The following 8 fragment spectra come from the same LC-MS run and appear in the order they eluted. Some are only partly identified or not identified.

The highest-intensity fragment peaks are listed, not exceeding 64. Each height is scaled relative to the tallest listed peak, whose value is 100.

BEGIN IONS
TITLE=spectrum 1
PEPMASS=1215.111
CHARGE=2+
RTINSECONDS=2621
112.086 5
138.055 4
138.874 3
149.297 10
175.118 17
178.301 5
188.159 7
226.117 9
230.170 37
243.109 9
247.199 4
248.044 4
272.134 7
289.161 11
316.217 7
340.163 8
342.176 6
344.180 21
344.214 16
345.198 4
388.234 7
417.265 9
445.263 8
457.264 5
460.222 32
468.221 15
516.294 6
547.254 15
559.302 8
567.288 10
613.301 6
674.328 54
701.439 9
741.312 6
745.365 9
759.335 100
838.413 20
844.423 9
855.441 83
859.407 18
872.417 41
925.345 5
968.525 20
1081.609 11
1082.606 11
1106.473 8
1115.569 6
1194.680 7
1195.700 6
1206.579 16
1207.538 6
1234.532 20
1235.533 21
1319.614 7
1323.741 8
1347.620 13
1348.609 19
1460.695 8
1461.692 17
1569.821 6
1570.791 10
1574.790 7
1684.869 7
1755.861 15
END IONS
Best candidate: [+229.1629]-NTNDANSC[+57.0215]QIIIPQNQVNR with an M+1 precursor (confidence 0.70); else [+229.1629]-NTNDANSC[+57.0215]Q[+0.9840]IIIPQNQVNR (confidence 0.20)
The extra dalton could be deamidation or an isotope peak.
Observed mass: 2428.207 Da (M+1 peak)
Peak assignments (top candidate): 855.441 (y7) | 674.328 (b4) | 230.170 (cleaved tag) | 1235.533 (b9 M+1) | 1234.532 (b9) | 968.525 (y8) | 838.413 (y7-NH3) | 859.407 (b6) | 175.118 (y1) | 1461.692 (b11 M+1) | 344.214 (b1) | 468.221 (int(PQNQ)) | 1347.620 (b10) | 1082.606 (y9 M+1) | 289.161 (y2) | 1081.609 (y9) | 567.288 (int(PQNQV)) | 745.365 (b5) | 243.109 (int(QN)) | 226.117 (int(PQ)) | 417.265 (a2) | 559.302 (b3) | 445.263 (b2) | 1460.695 (b11) | 340.163 (int(PQN)) | 1106.473 (b8) | 388.234 (y3) | 272.134 (y2-NH3) | 316.217 (a1) | 1319.614 (a10) | 1194.680 (y10) | 516.294 (y4) | 613.301 (y5-NH3) | 342.176 (int(NQV)) | 1569.821 (y13) | 112.086 (R-NH3 immonium)

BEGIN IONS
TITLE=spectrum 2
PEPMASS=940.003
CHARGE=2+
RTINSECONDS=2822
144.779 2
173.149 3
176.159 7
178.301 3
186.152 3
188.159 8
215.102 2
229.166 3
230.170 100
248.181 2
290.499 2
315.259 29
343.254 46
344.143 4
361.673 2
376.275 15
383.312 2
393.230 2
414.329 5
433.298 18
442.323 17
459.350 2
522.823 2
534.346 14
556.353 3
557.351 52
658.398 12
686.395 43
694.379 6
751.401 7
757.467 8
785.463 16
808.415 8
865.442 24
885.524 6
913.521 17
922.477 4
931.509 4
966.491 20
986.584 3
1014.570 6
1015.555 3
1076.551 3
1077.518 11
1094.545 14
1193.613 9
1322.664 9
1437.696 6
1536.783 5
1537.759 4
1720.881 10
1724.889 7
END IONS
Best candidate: [+229.1629]-LVDEVQTGGGC[+57.0215]TGK[+229.1629] (confidence 0.99)
Matched intensity: 86%
Bonds covered: 13 of 13
Observed mass: 1877.991 Da
Peak assignments: 230.170 (cleaved tag) | 557.351 (b3) | 343.254 (b1) | 686.395 (b4) | 315.259 (a1) | 865.442 (y7) | 966.491 (y8) | 433.298 (y2) | 913.521 (b6) | 442.323 (b2) | 785.463 (b5) | 376.275 (y1) | 1094.545 (y9) | 534.346 (y3) | 658.398 (a4) | 1077.518 (y9-NH3) | 1193.613 (y10) | 1322.664 (y11) | 808.415 (y6) | 757.467 (a5) | 751.401 (y5) | 694.379 (y4) | 1437.696 (y12) | 885.524 (a6) | 1014.570 (b7) | 414.329 (a2) | 344.143 (int(VDE)) | 1076.551 (y9-H2O) | 215.102 (int(VD))

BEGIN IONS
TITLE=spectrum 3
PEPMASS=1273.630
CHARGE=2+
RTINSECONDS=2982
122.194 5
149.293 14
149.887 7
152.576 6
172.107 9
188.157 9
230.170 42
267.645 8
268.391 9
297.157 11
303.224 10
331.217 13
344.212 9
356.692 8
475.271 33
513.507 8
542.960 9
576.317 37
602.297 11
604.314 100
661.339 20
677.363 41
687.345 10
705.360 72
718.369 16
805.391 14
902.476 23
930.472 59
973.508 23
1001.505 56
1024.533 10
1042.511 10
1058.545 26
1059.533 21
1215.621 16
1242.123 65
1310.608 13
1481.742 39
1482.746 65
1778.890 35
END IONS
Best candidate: [+229.1629]-TGSETPQAPM[+15.9949]SGVGPVSGGPGGFGR[+14.0157] (confidence 0.30)
Observed mass: 2545.245 Da
Peak assignments: 604.314 (b4) | 705.360 (b5) | 1482.746 (y17-CH4SO M+1) | 930.472 (b7) | 1001.505 (b8) | 230.170 (cleaved tag) | 677.363 (a5) | 1481.742 (y17-CH4SO) | 576.317 (a4) | 475.271 (b3) | 1058.545 (y12) | 902.476 (a7) | 973.508 (a8) | 661.339 (y7) | 718.369 (y8) | 805.391 (y9) | 331.217 (b1) | 297.157 (int(PQA)) | 687.345 (b5-H2O) | 303.224 (a1) | 172.107 (y1-NH3)

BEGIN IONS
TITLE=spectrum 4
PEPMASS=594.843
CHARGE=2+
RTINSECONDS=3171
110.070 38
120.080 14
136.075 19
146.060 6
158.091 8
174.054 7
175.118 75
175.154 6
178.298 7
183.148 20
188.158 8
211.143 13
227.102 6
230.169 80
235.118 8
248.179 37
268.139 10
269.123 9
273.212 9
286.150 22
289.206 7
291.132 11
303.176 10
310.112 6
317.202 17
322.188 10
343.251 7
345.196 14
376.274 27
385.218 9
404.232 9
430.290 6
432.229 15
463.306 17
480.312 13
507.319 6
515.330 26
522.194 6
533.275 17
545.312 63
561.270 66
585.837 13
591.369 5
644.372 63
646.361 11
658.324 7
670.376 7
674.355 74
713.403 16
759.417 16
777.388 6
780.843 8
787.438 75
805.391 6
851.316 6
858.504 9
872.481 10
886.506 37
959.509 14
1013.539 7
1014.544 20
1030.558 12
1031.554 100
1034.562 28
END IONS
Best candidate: [+229.1629]-SIDEIVQR (confidence 0.99)
Matched intensity: 46%
Bonds covered: 7 of 7
Observed mass: 1187.671 Da
Peak assignments: 230.169 (cleaved tag) | 787.438 (b5) | 175.118 (y1) | 674.355 (b4) | 644.372 (y5) | 545.312 (b3) | 886.506 (b6) | 515.330 (y4) | 286.150 (y2-NH3) | 317.202 (b1) | 585.837 (prec-H2O 2+) | 646.361 (a4) | 872.481 (y7) | 303.176 (y2) | 385.218 (y3-NH3) | 158.091 (y1-NH3) | 289.206 (a1) | 430.290 (b2)

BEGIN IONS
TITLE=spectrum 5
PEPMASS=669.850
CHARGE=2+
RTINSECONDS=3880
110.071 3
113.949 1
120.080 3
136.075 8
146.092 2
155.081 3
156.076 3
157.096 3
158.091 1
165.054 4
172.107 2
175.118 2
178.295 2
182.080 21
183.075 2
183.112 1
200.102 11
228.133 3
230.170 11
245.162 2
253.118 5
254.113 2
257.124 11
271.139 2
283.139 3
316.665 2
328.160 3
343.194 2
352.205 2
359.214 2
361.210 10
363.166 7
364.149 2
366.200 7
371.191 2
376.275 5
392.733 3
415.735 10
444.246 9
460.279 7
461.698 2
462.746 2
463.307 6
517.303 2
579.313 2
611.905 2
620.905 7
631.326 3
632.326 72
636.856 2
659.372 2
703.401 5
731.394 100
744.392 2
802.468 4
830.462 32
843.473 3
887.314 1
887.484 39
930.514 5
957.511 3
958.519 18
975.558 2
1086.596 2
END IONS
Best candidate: [+229.1629]-MVGDVVGAQAY (confidence 0.99)
Matched intensity: 76%
Bonds covered: 10 of 10
Observed mass: 1337.685 Da
Peak assignments: 731.394 (b5) | 632.326 (b4) | 887.484 (b7) | 830.462 (b6) | 182.080 (y1) | 958.519 (b8) | 200.102 (int(AQ)) | 230.170 (cleaved tag) | 257.124 (int(GAQ)) | 361.210 (b1) | 136.075 (Y immonium) | 363.166 (y3-H2O) | 460.279 (b2) | 253.118 (y2) | 703.401 (a5) | 802.468 (a6) | 328.160 (int(GAQA)) | 157.096 (int(VG)) | 228.133 (int(VGA)) | 517.303 (b3) | 172.107 (int(AQ-CO)) | 271.139 (int(AQA)) | 364.149 (y3-NH3) | 371.191 (int(VGDV))

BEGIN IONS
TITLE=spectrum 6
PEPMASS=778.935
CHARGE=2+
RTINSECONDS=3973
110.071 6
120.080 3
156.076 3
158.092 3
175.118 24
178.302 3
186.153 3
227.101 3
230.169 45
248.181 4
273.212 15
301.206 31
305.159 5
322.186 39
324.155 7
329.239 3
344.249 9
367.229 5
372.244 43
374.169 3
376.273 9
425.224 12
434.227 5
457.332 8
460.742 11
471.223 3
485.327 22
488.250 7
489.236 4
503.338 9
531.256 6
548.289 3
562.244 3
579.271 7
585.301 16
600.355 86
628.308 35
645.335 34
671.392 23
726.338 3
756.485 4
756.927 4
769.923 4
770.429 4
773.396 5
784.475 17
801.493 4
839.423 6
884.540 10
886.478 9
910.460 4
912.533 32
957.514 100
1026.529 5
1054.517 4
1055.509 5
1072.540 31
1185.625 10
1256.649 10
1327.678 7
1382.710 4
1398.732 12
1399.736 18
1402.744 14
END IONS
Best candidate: [+229.1629]-AALN[+0.9840]ALQPPEFR (confidence 0.99)
Matched intensity: 77%
Bonds covered: 9 of 11
Observed mass: 1555.855 Da
Peak assignments: 957.514 (y8) | 600.355 (b4) | 230.169 (cleaved tag) | 372.244 (b2) | 322.186 (y2) | 628.308 (y5-NH3) | 645.335 (y5) | 912.533 (b7) | 1072.540 (y9) | 301.206 (b1) | 175.118 (y1) | 671.392 (b5) | 485.327 (b3) | 784.475 (b6) | 273.212 (a1) | 1185.625 (y10) | 884.540 (a7) | 344.249 (a2) | 886.478 (y7) | 457.332 (a3) | 324.155 (int(PPE)) | 531.256 (y4-NH3) | 773.396 (y6) | 305.159 (y2-NH3) | 1055.509 (y9-NH3) | 770.429 (prec-H2O 2+ M+1) | 756.485 (a6) | 769.923 (prec-H2O 2+) | 158.092 (y1-NH3) | 374.169 (int(PEF)) | 227.101 (int(PE)) | 471.223 (int(PPEF)) | 120.080 (F immonium)

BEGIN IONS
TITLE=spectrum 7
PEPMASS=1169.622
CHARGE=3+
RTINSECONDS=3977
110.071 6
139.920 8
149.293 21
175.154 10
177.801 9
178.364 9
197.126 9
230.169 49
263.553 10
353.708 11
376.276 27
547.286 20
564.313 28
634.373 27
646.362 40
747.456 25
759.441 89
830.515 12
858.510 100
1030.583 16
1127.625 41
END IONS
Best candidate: [+229.1629]-TSEVLVPSNGTANNVVQEPVNPPADISGNK[+229.1629] with an M+1 precursor (confidence 0.80); else [+229.1629]-TSEVLVPSN[+0.9840]GTANNVVQEPVNPPADISGNK[+229.1629] (confidence 0.05)
The extra dalton could be deamidation or an isotope peak.
Observed mass: 3505.844 Da (M+1 peak)
Peak assignments (top candidate): 858.510 (b6) | 759.441 (b5) | 230.169 (cleaved tag) | 1127.625 (y9) | 646.362 (b4) | 564.313 (y9 2+) | 634.373 (y4) | 376.276 (y1) | 747.456 (y5) | 547.286 (b3) | 1030.583 (y8) | 830.515 (a6) | 197.126 (int(VP))

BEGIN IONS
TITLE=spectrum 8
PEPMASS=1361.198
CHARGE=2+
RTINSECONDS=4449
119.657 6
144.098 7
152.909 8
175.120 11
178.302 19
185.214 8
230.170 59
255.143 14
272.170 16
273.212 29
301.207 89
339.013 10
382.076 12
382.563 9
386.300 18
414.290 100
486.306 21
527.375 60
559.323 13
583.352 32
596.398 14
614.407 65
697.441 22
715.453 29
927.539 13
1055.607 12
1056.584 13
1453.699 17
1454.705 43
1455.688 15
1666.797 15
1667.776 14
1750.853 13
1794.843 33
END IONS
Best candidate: [+229.1629]-ALLSTPN[+0.9840]GAPDGTSTEISYEITPR with an M+1 precursor (confidence 0.90)
Matched intensity: 74%
Bonds covered: 11 of 23
Observed mass: 2720.381 Da (M+1 peak)
Peak assignments: 414.290 (b2) | 301.207 (b1) | 614.407 (b4) | 527.375 (b3) | 230.170 (cleaved tag) | 1454.705 (y13 M+1) | 715.453 (b5) | 273.212 (a1) | 697.441 (b5-H2O) | 486.306 (y4) | 386.300 (a2) | 1453.699 (y13) | 272.170 (y2) | 255.143 (y2-NH3) | 596.398 (b4-H2O) | 927.539 (b7) | 1055.607 (b9) | 175.120 (y1)

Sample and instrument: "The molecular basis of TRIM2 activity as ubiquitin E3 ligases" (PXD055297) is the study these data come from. Organisms in this study: Homo sapiens and Mus musculus. Conditions of this sample: method: TMT isobaric labelling, high pH reversed-phase fractionation, nanoLC-MS/MS DDA; fraction: fraction 10. Proteins were cut into peptides with trypsin. Method used for fragmentation: HCD.